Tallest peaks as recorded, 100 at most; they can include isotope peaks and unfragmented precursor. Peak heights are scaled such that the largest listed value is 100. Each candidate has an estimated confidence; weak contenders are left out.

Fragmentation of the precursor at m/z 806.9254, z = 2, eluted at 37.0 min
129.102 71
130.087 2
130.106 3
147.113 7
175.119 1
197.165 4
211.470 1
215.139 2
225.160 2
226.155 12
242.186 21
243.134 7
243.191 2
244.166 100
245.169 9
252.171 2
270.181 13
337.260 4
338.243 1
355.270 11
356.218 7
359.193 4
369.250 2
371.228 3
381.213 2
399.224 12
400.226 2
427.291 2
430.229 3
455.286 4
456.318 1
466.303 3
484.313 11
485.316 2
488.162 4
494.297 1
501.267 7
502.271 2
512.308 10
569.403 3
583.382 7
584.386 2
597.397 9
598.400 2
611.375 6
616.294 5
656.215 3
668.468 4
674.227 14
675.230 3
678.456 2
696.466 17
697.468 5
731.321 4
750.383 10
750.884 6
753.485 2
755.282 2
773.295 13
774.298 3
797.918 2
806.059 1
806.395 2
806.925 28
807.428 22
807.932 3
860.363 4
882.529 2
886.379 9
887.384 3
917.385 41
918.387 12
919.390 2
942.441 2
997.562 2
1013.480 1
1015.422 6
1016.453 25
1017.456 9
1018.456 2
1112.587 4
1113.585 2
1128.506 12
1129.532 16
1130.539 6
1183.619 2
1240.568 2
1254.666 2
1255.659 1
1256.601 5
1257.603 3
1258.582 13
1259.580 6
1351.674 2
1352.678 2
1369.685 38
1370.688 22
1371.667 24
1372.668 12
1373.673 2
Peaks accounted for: 147.113 = y1, 244.166 = y2, 359.193 = y3, 430.229 = y4, 501.267 = y5, 616.294 = y6, 731.321 = y7, 860.363 = y8, 917.385 = y9, 1016.453 = y10, 1129.532 = y11, 1258.582 = y12, 1371.667 = y13, 750.383 = y14++, 242.186 = b2, 355.270 = b3, 484.313 = b4, 597.397 = b5, 696.466 = b6, 753.485 = b7, 882.529 = b8, 997.562 = b9, 1112.587 = b10, 1183.619 = b11, 1254.666 = b12, 1369.685 = b13, 129.102 = y1-H2O, 130.087 = y1-NH3, 226.155 = y2-H2O, 1240.568 = y12-H2O, 225.160 = b2-NH3, 337.260 = b3-H2O, 338.243 = b3-NH3, 466.303 = b4-H2O, 678.456 = b6-H2O, 1351.674 = b13-H2O, 456.318 = a4, 569.403 = a5, 668.468 = a6, 797.918 = p-H2O++, 806.925 = p++, 215.139 = LE-CO internal, 243.134 = LE internal, 270.181 = LVG internal, 356.218 = LEL internal, 371.228 = KLE internal, 399.224 = ELVG internal, 455.286 = LELV internal, 130.106 = y1-H2O iso1, 243.191 = b2 iso1, 245.169 = y2 iso1, 400.226 = ELVG internal iso1, 485.316 = b4 iso1, 502.271 = y5 iso1, 598.400 = b5 iso1, 697.468 = b6 iso1, 750.884 = y14++ iso1, 807.428 = p++ iso1, 807.932 = p++ iso2, 918.387 = y9 iso1, 919.390 = y9 iso2, 1017.456 = y10 iso1, 1018.456 = y10 iso2, 1113.585 = b10 iso1, 1130.539 = y11 iso1, 1255.659 = b12 iso1, 1259.580 = y12 iso1, 1352.678 = b13-H2O iso1, 1370.688 = b13 iso1, 1372.668 = y13 iso1, 1373.673 = y13 iso2
Candidates, best first:
* IKLELVGEDDAADPK (prob. 99%)
Molecular formula: C70H117N17O26 | Theoretical neutral mass: 1611.8356 Da | Mass error: +0.4 ppm | Intensity explained: 85% | Cleavages seen: 14 of 14 | Protein match: ABC-type transporter, periplasmic component: HAAT family (livK2, Q0K7B6) | Observed mass: 1611.836 Da | Residues whose order the peaks leave open: none

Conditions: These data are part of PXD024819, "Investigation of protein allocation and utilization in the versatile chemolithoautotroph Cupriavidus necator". The sample was taken from Cupriavidus necator H16. The study asks how the chemolithoautotroph Cupriavidus necator H16 allocates its proteome across growth conditions. Cells were grown in chemostats limited by fructose, formate, succinate or ammonium, with the dilution (growth) rate raised stepwise from 0.05 to 0.25 per hour. Steady-state proteomes were quantified label-free and used to constrain a resource balance analysis model. Bead-beating lysis in urea/TEAB, DTT reduction, chloroacetamide alkylation, Lys-C and trypsin digestion, SPE cleanup; nanoLC C18 (50 cm) 90 min gradient on Q Exactive HF, data-dependent top-8 acquisition, label-free. Sample conditions: strain: H16 (DSM 428); genome: GCA_000009285.2; material: whole cells; setting: chemostat steady state; medium: minimal medium, ammonium limitation (fructose carbon source); dilution rate: 0.25 per hour. Digestion was done with trypsin. For these measurements the instrument was Q Exactive HF and fragmentation was done by HCD.